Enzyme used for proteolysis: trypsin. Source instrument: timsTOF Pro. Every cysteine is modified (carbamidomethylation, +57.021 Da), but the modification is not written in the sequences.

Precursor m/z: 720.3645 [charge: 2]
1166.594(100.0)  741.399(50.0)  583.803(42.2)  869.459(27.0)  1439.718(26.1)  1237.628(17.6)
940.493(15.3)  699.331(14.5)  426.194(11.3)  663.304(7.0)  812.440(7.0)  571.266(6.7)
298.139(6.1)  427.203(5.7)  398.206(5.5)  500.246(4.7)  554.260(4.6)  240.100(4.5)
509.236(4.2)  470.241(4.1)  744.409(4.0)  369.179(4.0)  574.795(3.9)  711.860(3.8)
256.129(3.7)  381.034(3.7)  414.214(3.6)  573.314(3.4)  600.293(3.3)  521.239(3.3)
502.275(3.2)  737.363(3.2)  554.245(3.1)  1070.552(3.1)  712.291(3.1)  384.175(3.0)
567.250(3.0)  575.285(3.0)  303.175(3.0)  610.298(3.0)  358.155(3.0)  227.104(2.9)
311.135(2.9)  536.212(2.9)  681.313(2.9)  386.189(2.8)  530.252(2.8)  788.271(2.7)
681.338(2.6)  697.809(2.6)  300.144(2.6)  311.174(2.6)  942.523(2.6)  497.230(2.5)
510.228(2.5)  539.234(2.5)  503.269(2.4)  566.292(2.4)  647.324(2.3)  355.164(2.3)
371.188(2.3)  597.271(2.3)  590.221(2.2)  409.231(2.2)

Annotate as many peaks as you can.
| m/z | ion |
|---|---|
| 227.10 | internal PE |
| 256.13 | b(3)-H2O |
| 298.14 | internal APE |
| 303.18 | y(3) |
| 311.17 | internal APAA |
| 355.16 | internal PEAG |
| 369.18 | internal APEA |
| 371.19 | b(4) |
| 398.21 | y(10)-NH3(2+) |
| 414.21 | y(5)-NH3 |
| 502.28 | y(6) |
| 571.27 | b(6) |
| 573.31 | y(7) |
| 574.80 | y(14)-H2O(2+) |
| 575.29 | y(14)-NH3(2+) |
| 583.80 | y(14)(2+) |
| 681.31 | b(8)-H2O |
| 699.33 | b(8) |
| 711.86 | prec-NH3(2+) |
| 741.40 | y(9) |
| 812.44 | y(10) |
| 869.46 | y(11) |
| 940.49 | y(12) |
| 1166.59 | y(14) |
| 1237.63 | y(15) |
| 1439.72 | prec |

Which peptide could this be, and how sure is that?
{"TTAPEAGAPAAAAGGAR": "99%"}